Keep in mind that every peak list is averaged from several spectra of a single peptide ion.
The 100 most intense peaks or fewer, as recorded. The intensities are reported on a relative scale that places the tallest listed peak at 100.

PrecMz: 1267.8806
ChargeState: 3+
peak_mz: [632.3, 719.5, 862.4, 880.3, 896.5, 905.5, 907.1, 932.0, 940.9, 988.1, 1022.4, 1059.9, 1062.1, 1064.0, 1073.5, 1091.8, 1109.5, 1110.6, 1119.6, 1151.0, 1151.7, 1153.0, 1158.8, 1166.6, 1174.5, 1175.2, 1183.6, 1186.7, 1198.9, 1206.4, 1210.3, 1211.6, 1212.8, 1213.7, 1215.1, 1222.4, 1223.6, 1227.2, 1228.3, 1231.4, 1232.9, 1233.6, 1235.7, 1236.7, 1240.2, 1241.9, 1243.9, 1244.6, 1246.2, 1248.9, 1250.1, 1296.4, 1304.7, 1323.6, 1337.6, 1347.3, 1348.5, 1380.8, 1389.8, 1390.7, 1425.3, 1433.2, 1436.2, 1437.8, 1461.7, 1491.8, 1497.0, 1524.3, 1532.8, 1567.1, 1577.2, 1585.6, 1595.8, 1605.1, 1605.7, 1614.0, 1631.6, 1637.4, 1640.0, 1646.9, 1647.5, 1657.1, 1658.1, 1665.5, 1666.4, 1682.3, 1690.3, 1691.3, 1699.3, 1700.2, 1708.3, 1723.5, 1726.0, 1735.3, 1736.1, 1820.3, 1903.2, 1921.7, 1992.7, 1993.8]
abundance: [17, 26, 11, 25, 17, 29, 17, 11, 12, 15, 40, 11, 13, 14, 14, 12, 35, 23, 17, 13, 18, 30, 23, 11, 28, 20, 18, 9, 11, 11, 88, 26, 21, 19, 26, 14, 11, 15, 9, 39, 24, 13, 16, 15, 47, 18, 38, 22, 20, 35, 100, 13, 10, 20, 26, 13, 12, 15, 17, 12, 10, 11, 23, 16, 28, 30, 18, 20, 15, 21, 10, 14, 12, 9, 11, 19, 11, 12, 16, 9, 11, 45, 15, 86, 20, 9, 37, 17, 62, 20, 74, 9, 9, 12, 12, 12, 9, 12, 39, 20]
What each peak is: 632.3 y6+; 1022.4 y10+; 1109.5 y11+ +S; 1210.3 y12+ +T; 1323.6 y13+ +L; 905.5 y18++; 940.9 y19++ +A; 1153.0 y22++ +C(cam)YT; 1232.9 y23++ +C(cam); 1389.8 y26++ +GQQ; 1433.2 y27++ +S; 1461.7 y28++ +G; 880.3 b8+; 1337.6 b13+; 1921.7 b17+; 1992.7 b18+ +A; 1119.6 b21++ +SGT; 1183.6 b22++ +Q; 1240.2 b23++ +L; 1347.3 b25++ +LT; 1491.8 b28++ +SDS; 1585.6 b30++ +TS; 1708.3 b33++ +GST; 1699.3 b33-H2O++; 862.4 b8-H2O+ or y17++; 1665.5 y31++ or y16+; 1110.6 y11+ isotope; 1993.8 b18+ isotope
What it could be:
  SVQASPM(ox)YGSGQQC(cam)C(cam)YTASGTQLLTSDSTSGSTPDR (confidence 99%)
Modifications: oxidation on M7, carbamidomethylation on C14 and carbamidomethylation on C15
Molecular formula: C152H241N45O63S3
Calculated monoisotopic mass: 3800.6200 Da
Share of listed intensity explained: 40%
Order not shown by the fragments: S1-Y8, G11-Q13, C15-T17, S19-T21, D27-S28, T29-S30, G31-T33, P34-R36

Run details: The sample material stems from Rattus norvegicus. Fragmented by CID. Fragment m/z values are accurate only to about 0.5.